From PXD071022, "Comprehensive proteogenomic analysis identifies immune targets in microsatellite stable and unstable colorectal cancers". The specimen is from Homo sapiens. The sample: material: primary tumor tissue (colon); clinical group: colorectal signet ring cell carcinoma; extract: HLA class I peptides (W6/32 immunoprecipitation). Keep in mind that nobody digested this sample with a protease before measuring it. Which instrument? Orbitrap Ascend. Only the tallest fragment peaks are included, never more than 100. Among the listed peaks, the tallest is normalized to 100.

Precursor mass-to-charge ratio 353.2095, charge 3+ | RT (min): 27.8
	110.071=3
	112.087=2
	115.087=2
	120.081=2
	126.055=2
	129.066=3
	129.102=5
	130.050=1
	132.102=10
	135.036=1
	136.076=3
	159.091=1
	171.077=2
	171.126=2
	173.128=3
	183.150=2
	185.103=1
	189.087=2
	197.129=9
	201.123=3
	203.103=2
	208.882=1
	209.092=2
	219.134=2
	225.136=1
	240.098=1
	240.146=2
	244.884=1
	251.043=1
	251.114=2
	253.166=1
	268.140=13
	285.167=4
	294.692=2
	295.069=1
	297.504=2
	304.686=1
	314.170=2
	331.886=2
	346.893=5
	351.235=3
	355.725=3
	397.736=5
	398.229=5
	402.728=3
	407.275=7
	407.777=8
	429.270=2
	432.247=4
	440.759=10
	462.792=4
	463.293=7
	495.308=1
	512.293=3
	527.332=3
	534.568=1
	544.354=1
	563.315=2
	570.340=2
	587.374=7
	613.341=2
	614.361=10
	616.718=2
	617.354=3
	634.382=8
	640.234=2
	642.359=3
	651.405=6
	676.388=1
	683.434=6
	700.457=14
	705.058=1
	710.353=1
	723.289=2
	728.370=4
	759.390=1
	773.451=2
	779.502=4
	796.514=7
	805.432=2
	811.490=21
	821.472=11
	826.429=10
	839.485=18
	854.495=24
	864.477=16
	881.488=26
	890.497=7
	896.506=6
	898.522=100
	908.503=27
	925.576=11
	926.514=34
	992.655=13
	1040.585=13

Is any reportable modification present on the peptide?
Negative.

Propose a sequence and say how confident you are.
QRPIRSTSL
Posterior probability: 0.99

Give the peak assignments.
898.522 a8+; 926.514 b8+; 908.503 b8-H2O+; 811.490 a7+; 839.485 b7+; 268.140 b2-NH3+; 821.472 b7-H2O+; 132.102 y1+; 634.382 b5-NH3+; 651.405 b5+; 285.167 b2+; 201.123 y2-H2O+; 642.359 PIRSTS internal; 773.451 y7+; 563.315 y5+; 112.087 immonium R-NH3; 219.134 y2+; 495.308 b4+

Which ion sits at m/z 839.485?
You are looking at b7+ at m/z 839.485, which corresponds to the first 7 residues (QRPIRST), charge 1+.

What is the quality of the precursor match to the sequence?
From the calculated m/z, 353.2086, an error of +2.5 ppm follows.

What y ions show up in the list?
y1, y2, y5 and y7.